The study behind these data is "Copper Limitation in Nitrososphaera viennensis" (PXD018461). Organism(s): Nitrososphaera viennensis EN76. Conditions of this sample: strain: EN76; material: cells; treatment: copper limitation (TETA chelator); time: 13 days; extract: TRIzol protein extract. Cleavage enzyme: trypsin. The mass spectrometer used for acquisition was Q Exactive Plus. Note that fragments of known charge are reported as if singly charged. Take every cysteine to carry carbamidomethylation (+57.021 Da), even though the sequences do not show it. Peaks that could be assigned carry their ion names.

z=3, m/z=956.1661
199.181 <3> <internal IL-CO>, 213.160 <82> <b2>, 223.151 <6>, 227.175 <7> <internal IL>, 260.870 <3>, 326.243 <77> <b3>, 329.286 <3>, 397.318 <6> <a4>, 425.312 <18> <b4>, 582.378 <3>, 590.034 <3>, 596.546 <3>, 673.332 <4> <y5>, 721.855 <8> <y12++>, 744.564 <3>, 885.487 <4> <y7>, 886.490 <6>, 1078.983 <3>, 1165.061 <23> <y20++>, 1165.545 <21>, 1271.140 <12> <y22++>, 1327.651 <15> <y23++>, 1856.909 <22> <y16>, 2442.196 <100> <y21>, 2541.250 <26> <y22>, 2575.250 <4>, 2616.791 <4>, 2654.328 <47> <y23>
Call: VILVIDEIDSLVDRNGDDVLYSFTR [probable]
Modifications: none
Theoretical neutral mass: 2865.4760 Da
Precursor mass error: +0.2 ppm
Share of listed intensity explained: 88%
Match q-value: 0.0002
Source protein: ORC1-type DNA replication protein (cdc6-3, A0A060HIA6)
Protein's organism: Nitrososphaera viennensis
Observed mass: 2865.476 Da
Order not shown by the fragments: V1-I2, D6-D9, S10-D13, R14-D18, V19-L20, Y21-R25